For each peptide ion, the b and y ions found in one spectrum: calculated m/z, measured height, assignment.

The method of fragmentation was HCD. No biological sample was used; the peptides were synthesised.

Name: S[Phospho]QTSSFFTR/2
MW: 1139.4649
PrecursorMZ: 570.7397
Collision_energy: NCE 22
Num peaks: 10
175.119 11 y1+
276.167 18 y2+
296.064 45 b2+
397.112 26 b3+
423.235 30 y3+
484.144 5 b4+
570.303 100 y4+
657.336 53 y5+
744.367 84 y6+
845.415 85 y7+

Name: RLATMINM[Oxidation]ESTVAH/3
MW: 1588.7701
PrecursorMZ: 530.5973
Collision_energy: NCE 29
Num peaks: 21
156.077 93 y1+
227.114 26 y2+
270.192 2 b2+
326.182 12 y3+
341.230 3 b3+
343.705 3 b6++
395.674 6 y7++
400.726 5 b7++
427.230 17 y4+
442.277 20 b4+
452.695 12 y8++
474.244 18 b8++
514.262 44 y5+
573.318 100 b5+
625.281 9 y11++
643.305 25 y6+
660.800 4 y12++
686.402 51 b6+
790.340 13 y7+
800.445 31 b7+
904.383 12 y8+

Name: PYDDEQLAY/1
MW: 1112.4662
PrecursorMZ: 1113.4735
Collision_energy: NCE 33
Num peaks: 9
182.081 3 y1+
253.118 3 y2+
261.123 23 b2+
376.150 57 b3+
491.177 100 b4+
620.220 49 b5+
748.278 50 b6+
861.362 11 b7+
932.400 3 b8+

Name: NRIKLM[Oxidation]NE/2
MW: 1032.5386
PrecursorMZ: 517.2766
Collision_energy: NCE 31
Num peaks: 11
148.060 27 y1+
262.103 94 y2+
271.151 57 b2+
384.235 43 b3+
386.729 53 b6++
409.139 47 y3+
512.330 100 b4+
625.414 94 b5+
650.318 22 y5+
763.402 33 y6+
772.450 78 b6+

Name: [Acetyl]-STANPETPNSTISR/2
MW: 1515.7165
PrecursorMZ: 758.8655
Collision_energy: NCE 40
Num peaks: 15
175.119 59 y1+
231.098 19 b2+
262.151 15 y2+
302.135 22 b3+
375.235 12 y3+
387.709 8 y7++
416.178 3 b4+
476.283 10 y4+
563.315 14 y5+
677.358 15 y6+
774.410 100 y7+
875.458 49 y8+
1004.501 21 y9+
1101.553 98 y10+
1215.596 11 y11+

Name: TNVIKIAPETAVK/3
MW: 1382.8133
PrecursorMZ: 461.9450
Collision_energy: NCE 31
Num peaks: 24
147.113 54 y1+
159.113 3 y3++
209.637 1 y4++
216.098 10 b2+
246.181 10 y2+
315.166 10 b3+
317.218 12 y3+
322.684 70 y6++
358.203 8 y7++
418.266 27 y4+
419.263 5 b8++
428.250 11 b4+
478.792 29 y9++
534.308 2 b10++
535.334 19 y10++
547.309 19 y5+
556.345 4 b5+
584.869 6 y11++
644.361 100 y6+
669.429 8 b6+
715.398 30 y7+
740.466 6 b7+
828.483 29 y8+
956.578 5 y9+

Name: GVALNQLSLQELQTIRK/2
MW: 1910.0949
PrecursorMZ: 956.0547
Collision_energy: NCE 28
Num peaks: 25
157.097 10 b2+
228.134 53 b3+
303.214 20 y2+
341.218 13 b4+
416.298 7 y3+
455.261 7 b5+
517.346 20 y4+
583.320 10 b6+
645.404 23 y5+
696.404 13 b7+
728.928 10 y12++
758.488 20 y6+
783.436 7 b8+
785.949 23 y13++
842.491 23 y14++
878.010 30 y15++
887.531 27 y7+
896.520 3 b9+
1015.589 40 y8+
1128.674 30 y9+
1215.706 100 y10+
1328.790 47 y11+
1456.848 23 y12+
1570.891 33 y13+
1683.975 3 y14+

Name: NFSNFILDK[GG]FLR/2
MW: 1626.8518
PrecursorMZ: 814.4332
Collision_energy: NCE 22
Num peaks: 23
175.119 30 y1+
262.119 47 b2+
288.203 18 y2+
349.151 16 b3+
435.271 27 y3+
463.194 9 b4+
610.262 40 b5+
640.362 8 y9++
677.409 24 y4+
683.878 78 y10++
723.346 30 b6+
757.412 47 y11++
792.436 61 y5+
836.430 14 b7+
905.520 100 y6+
951.457 10 b8+
1018.604 68 y7+
1165.673 47 y8+
1193.595 11 b9+
1279.716 34 y9+
1340.663 8 b10+
1366.748 52 y10+
1453.747 16 b11+

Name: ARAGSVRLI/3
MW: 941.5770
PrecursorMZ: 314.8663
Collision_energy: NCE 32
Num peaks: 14
132.102 14 y1+
228.146 28 b2+
245.186 7 y2+
299.183 10 b3+
349.706 58 b7++
356.204 35 b4+
401.287 100 y3+
406.248 3 b8++
436.277 4 y8++
443.236 39 b5+
500.355 43 y4+
542.305 14 b6+
587.388 16 y5+
644.409 4 y6+

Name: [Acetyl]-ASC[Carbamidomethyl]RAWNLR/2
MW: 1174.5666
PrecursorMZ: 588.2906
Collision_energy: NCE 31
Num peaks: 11
175.119 100 y1+
201.087 8 b2+
288.203 17 y2+
402.246 21 y3+
408.235 7 y6++
444.693 6 b7++
517.219 15 b4+
659.362 57 y5+
774.335 19 b6+
888.378 47 b7+
1001.462 38 b8+

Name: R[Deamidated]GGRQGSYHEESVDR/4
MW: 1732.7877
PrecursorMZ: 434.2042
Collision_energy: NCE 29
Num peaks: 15
175.119 22 y1+
238.627 2 y4++
290.146 22 y2+
389.214 12 y3+
436.199 19 y7++
476.246 39 y4+
507.234 18 y13+++
517.731 5 y8++
520.566 11 b14+++
526.241 100 y14+++
561.247 6 y9++
589.757 8 y10++
605.289 34 y5+
734.332 34 y6+
871.390 3 y7+

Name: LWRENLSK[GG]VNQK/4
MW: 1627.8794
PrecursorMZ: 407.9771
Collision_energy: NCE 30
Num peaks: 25
147.113 36 y1+
195.111 4 y3++
228.640 2 b3++
244.645 2 y4++
273.156 2 y6+++
275.171 18 y2+
300.171 8 b2+
350.182 16 b5++
365.714 3 y5++
389.214 82 y3+
406.724 5 b6++
409.230 9 y6++
450.240 5 b7++
465.772 2 y7++
488.283 100 y4+
494.932 2 b11+++
585.314 10 b4+
620.844 6 b9++
665.365 5 y10++
699.357 90 b5+
730.421 24 y5+
758.405 3 y11++
812.441 16 b6+
817.453 17 y6+
899.473 12 b7+